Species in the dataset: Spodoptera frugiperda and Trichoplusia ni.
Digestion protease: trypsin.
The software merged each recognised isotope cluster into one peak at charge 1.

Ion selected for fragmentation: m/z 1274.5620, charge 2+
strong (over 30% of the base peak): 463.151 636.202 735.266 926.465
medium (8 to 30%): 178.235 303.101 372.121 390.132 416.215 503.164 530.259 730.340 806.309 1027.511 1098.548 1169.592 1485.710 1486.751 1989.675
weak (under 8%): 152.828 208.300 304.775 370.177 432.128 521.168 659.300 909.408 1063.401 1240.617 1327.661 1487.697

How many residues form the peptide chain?
The peptide has 25 residues.

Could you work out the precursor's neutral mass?
2547.109 Da [(m/z − 1.00728) × 2].

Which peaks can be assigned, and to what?
m/z 926.465: y9
m/z 636.202: b5
m/z 735.266: b6
m/z 463.151: ESMD internal
m/z 730.340: y7
m/z 503.164: b4-18
m/z 530.259: y5
m/z 1485.710: y16
m/z 390.132: b3
m/z 1027.511: y10
m/z 1098.548: y11
m/z 1169.592: y12
m/z 806.309: b7
m/z 372.121: b3-18
m/z 416.215: y4
m/z 303.101: b2
m/z 659.300: y6
m/z 1240.617: y13
m/z 1063.401: b9
m/z 521.168: b4
m/z 1327.661: y14

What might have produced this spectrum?
(+42.01)-MESMDVAQEGTSAAATPVAENGPDK - 0.99

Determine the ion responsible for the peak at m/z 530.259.
Assignment for m/z 530.259: y5, i.e. the last 5 residues (NGPDK), charge 1+.